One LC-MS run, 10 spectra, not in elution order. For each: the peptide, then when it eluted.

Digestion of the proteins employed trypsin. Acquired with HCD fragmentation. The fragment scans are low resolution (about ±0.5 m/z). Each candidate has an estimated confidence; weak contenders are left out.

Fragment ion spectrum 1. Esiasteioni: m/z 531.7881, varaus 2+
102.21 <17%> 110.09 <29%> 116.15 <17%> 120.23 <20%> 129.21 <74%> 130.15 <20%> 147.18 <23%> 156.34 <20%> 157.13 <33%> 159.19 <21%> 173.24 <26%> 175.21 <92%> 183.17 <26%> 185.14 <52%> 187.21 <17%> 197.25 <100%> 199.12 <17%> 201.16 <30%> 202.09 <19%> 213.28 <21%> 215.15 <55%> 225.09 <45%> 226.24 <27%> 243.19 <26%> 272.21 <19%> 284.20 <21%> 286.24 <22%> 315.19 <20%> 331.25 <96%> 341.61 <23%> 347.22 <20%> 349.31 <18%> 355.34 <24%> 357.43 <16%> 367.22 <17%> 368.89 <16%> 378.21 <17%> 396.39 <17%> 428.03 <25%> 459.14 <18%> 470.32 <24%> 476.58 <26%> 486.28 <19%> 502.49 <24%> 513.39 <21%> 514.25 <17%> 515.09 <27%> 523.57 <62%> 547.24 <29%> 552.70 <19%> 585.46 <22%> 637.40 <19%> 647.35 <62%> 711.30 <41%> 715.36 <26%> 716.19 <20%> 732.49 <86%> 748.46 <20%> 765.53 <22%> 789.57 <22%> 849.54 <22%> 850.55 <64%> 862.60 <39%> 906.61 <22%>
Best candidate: RLAEFDGVR
Confidence: almost certain, 99%
Fragment matches:
imm. F: 120.23
a1: 129.21
y1-H2O: 157.13
y1: 175.21
y3: 331.25
b4: 470.32
b6-NH3: 715.36
b6: 732.49
b7: 789.57
y8: 906.61
Recorded at 40.6 min

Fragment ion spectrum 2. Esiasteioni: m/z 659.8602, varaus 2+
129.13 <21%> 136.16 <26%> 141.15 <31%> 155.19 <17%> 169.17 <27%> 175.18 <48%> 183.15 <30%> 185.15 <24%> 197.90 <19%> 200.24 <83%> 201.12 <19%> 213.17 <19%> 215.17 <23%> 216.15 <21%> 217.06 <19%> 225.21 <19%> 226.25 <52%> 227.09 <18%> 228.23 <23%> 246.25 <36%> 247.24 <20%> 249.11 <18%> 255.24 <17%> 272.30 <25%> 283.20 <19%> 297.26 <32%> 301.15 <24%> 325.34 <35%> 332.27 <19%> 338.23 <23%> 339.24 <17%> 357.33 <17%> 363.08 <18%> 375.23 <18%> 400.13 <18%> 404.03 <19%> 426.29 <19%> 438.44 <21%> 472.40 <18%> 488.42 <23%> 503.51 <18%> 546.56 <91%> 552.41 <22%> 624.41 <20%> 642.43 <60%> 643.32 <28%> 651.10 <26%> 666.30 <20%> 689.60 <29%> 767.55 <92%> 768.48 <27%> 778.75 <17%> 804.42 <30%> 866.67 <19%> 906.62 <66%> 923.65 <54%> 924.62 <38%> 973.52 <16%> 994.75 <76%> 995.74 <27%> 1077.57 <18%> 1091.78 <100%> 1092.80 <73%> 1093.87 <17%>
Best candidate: NLPAGVTYVQTR
Confidence: almost certain, 99%
Fragment matches:
imm. Y: 136.16
y1: 175.18
a2: 200.24
b2: 228.23
a3: 297.26
b3: 325.34
y4: 503.51
y10 2+: 546.56
b6: 552.41
precursor-H2O 2+: 651.10
y6: 767.55
y6 M+1: 768.48
y7: 866.67
y8-NH3: 906.62
y8: 923.65
y8 M+1: 924.62
y9: 994.75
y9 M+1: 995.74
y10: 1091.78
y10 M+1: 1092.80
Recorded at 54.7 min

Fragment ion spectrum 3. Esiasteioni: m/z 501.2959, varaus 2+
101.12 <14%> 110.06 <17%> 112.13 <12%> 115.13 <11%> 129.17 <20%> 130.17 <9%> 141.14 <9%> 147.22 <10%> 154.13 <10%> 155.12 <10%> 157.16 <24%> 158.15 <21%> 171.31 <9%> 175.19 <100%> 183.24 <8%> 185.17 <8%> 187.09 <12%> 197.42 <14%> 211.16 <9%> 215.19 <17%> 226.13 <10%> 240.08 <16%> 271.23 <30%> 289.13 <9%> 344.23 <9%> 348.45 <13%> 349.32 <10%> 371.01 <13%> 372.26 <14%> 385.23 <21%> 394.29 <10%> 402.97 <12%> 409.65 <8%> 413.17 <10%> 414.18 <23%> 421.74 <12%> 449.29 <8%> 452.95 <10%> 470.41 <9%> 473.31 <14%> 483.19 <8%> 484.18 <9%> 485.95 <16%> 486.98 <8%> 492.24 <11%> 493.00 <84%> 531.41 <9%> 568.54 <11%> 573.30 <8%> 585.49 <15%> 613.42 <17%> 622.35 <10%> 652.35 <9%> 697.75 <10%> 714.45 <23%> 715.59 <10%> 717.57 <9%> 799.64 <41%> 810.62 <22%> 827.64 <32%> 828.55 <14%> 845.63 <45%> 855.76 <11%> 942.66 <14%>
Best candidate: RQQSLTLR
Confidence: almost certain, 99%
Fragment matches:
a1: 129.17
y1-H2O: 157.16
y1: 175.19
y2-NH3: 271.23
y3-NH3: 372.26
a3: 385.23
b3: 413.17
b4-NH3: 483.19
precursor-H2O 2+: 492.24
b5: 613.42
b6: 714.45
b6 M+1: 715.59
y6: 717.57
b7: 827.64
y7: 845.63
Recorded at 23.3 min

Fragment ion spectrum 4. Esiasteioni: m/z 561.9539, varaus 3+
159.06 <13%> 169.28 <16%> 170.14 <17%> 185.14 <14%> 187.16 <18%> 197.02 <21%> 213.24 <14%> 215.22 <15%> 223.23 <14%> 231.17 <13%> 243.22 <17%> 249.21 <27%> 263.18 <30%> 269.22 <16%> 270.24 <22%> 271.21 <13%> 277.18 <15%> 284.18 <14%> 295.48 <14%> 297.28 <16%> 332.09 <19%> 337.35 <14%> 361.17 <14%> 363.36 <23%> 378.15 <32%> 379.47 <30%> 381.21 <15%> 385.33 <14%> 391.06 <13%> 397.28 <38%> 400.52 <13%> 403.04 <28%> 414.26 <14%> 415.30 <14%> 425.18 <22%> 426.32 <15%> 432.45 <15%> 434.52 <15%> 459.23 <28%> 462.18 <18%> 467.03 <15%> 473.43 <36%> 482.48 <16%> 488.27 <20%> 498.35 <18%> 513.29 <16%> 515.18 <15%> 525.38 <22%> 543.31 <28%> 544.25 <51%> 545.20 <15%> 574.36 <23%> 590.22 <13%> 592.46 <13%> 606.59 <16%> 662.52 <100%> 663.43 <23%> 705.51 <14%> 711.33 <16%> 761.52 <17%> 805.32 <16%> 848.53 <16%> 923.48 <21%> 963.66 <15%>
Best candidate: FETPVFDSVTEATIK
Confidence: almost certain, 99%
Fragment matches:
y2-NH3: 243.22
a2: 249.21
b2: 277.18
y3: 361.17
b3: 378.15
y7 2+: 381.21
y8 2+: 425.18
y4: 432.45
b8 2+: 462.18
y9-H2O 2+: 473.43
y9 2+: 482.48
y5-NH3: 544.25
y5-NH3 M+1: 545.20
b5: 574.36
y6 or b12 2+: 662.52
y7: 761.52
y8: 848.53
b8: 923.48
y9: 963.66
Recorded at 89.4 min

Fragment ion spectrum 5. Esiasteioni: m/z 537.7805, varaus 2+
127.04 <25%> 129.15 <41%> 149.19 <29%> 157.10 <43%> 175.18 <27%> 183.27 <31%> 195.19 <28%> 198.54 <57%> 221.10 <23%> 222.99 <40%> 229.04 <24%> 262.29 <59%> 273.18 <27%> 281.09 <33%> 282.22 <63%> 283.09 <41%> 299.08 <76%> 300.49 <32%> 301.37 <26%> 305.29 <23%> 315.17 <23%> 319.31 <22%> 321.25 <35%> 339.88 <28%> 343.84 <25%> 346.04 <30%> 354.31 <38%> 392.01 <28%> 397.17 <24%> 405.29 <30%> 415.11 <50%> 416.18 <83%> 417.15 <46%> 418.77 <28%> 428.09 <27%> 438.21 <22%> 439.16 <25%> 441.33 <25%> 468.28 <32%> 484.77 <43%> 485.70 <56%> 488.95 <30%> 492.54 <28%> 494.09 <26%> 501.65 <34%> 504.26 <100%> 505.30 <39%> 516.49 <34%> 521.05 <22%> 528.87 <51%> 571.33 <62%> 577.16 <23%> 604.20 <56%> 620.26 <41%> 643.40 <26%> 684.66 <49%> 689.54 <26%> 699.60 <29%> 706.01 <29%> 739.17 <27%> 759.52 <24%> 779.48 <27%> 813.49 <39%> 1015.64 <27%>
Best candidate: RVEADIESR
Confidence: almost certain, 98%
Fragment matches:
a1: 129.15
y1-H2O: 157.10
y1: 175.18
y2: 262.29
y6 2+: 346.04
b4-H2O: 438.21
b4-NH3: 439.16
y4: 504.26
y4 M+1: 505.30
precursor-H2O 2+: 528.87
b5: 571.33
b7: 813.49
Recorded at 21.8 min

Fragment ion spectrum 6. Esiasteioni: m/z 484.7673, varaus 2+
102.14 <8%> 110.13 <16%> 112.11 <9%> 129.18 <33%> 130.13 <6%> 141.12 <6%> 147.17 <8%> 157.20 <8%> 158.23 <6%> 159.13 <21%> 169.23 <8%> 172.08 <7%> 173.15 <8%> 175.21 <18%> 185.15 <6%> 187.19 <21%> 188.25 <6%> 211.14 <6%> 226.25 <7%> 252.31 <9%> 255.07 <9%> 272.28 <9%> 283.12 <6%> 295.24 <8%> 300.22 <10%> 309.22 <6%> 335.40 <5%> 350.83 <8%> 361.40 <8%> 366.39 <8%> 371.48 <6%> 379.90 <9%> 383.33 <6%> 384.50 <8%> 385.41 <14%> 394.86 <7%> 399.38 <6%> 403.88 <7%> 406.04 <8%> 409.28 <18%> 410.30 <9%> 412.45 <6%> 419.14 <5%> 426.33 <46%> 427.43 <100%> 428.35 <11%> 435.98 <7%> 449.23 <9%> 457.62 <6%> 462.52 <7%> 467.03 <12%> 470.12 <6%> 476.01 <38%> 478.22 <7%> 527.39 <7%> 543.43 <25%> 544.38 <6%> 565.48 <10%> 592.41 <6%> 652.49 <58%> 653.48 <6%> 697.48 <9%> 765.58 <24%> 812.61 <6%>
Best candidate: DALSRPGPR
Confidence: almost certain, 99%
Fragment matches:
y1-H2O: 157.20
a2: 159.13
b2-H2O: 169.23
y1: 175.21
b2: 187.19
y2 or a3: 272.28
b3: 300.22
y6 2+: 335.40
y4-NH3: 409.28
y4: 426.33
y8 2+: 427.43
precursor-H2O 2+: 476.01
b5: 543.43
b5 M+1: 544.38
y5-NH3: 565.48
y6-NH3: 652.49
y6-NH3 M+1: 653.48
b7: 697.48
y7-NH3: 765.58
Recorded at 22.1 min

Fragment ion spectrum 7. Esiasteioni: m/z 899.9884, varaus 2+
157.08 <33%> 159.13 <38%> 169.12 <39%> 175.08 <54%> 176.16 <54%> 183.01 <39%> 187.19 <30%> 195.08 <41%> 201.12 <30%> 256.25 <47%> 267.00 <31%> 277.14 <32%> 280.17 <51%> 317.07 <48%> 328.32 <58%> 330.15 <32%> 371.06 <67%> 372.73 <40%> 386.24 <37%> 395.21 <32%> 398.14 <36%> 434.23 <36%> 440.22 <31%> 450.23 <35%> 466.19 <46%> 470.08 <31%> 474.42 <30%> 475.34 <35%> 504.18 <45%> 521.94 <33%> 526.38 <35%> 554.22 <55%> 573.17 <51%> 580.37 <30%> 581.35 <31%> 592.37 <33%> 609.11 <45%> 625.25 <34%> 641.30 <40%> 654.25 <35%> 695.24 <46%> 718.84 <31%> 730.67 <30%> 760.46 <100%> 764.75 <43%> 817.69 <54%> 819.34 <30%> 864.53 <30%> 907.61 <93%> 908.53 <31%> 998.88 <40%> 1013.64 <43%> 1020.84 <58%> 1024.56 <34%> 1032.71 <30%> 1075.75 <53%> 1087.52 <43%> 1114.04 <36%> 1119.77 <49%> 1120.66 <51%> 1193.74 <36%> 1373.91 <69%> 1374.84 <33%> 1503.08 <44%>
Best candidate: APEPATLVIFGATGDLAR
Confidence: almost certain, 99%
Fragment matches:
b2: 169.12
y1: 175.08
b3-H2O: 280.17
b4: 395.21
b5: 466.19
y4: 474.42
y8: 760.46
y17 2+: 864.53
y9: 907.61
y9 M+1: 908.53
y10: 1020.84
y11: 1119.77
Recorded at 102.1 min

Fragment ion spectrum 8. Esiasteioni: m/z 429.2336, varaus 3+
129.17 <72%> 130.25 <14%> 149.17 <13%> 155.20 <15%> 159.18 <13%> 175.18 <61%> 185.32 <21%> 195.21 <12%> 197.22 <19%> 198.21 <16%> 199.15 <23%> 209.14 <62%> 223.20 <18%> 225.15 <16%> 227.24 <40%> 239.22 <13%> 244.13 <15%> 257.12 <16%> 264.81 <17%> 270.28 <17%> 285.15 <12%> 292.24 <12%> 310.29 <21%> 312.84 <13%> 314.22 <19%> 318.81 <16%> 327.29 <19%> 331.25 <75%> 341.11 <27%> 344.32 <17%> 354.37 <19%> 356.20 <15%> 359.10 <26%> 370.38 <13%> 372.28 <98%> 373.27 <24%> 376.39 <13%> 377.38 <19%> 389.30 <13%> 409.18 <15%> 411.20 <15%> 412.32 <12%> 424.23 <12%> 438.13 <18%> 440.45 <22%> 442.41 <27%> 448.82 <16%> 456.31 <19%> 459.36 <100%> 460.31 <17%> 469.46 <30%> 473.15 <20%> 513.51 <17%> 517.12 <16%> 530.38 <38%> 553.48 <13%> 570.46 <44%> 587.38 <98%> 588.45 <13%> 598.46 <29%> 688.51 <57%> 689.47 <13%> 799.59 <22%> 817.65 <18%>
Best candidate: KSGVPETGAQGVR
Confidence: almost certain, 99%
Fragment matches:
y1: 175.18
b2-NH3: 199.15
y3-NH3: 314.22
y3: 331.25
a4: 344.32
b4: 372.28
b4 M+1: 373.27
y8 2+: 409.18
y4: 459.36
y4 M+1: 460.31
b5 or b10-H2O 2+: 469.46
y5: 530.38
y6: 587.38
y6 M+1: 588.45
b6: 598.46
y7: 688.51
y7 M+1: 689.47
Recorded at 20.1 min

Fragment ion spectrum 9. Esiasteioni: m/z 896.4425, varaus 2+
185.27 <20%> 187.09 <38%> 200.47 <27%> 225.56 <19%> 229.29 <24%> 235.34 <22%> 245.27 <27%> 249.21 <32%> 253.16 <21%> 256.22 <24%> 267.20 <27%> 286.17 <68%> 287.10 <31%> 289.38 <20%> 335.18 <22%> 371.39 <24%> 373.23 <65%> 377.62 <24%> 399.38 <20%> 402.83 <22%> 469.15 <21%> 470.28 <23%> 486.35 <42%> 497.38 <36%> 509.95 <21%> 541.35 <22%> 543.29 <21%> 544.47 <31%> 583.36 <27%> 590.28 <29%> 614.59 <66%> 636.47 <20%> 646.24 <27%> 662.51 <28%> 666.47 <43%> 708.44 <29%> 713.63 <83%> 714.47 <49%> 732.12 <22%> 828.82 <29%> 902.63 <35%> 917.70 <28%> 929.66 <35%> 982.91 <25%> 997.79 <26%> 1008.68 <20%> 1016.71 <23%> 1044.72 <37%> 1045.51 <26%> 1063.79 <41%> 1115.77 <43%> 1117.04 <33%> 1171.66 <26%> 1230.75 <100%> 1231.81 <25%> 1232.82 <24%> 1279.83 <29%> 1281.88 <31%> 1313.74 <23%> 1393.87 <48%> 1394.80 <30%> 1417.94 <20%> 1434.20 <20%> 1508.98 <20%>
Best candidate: GEVLYDADTDVQLPTR
Confidence: almost certain, 99%
Fragment matches:
b2: 187.09
b3: 286.17
a4: 371.39
y3: 373.23
b4: 399.38
y4: 486.35
b5-H2O: 544.47
y5: 614.59
y6: 713.63
y6 M+1: 714.47
y7: 828.82
y8: 929.66
y9: 1044.72
y10: 1115.77
y11: 1230.75
y11 M+1: 1231.81
y12: 1393.87
y12 M+1: 1394.80
Recorded at 75.7 min

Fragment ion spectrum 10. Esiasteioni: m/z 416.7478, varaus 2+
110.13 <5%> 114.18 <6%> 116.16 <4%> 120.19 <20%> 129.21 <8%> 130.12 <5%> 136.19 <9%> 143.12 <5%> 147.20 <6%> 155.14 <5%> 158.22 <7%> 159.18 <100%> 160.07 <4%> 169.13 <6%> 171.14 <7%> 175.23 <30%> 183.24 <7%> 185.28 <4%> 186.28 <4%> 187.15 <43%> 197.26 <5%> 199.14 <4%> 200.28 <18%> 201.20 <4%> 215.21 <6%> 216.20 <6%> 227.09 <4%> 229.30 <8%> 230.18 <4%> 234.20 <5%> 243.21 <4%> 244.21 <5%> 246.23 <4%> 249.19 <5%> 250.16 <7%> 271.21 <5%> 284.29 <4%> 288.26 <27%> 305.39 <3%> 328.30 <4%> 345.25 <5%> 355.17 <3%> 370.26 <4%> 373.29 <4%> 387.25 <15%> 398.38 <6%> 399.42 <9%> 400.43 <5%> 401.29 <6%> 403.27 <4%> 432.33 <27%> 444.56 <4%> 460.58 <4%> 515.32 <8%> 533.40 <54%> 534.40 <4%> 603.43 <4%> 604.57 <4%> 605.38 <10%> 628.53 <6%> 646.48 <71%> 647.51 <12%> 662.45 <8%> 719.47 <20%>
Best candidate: SVLTSVAR
Confidence: almost certain, 99%
Fragment matches:
a2: 159.18
b2-H2O: 169.13
y1: 175.23
b2: 187.15
y2: 246.23
y3-NH3: 328.30
y3: 345.25
b4: 401.29
y4: 432.33
y5-H2O: 515.32
y5: 533.40
y5 M+1: 534.40
y6-H2O: 628.53
y6: 646.48
y6 M+1: 647.51
Recorded at 38.4 min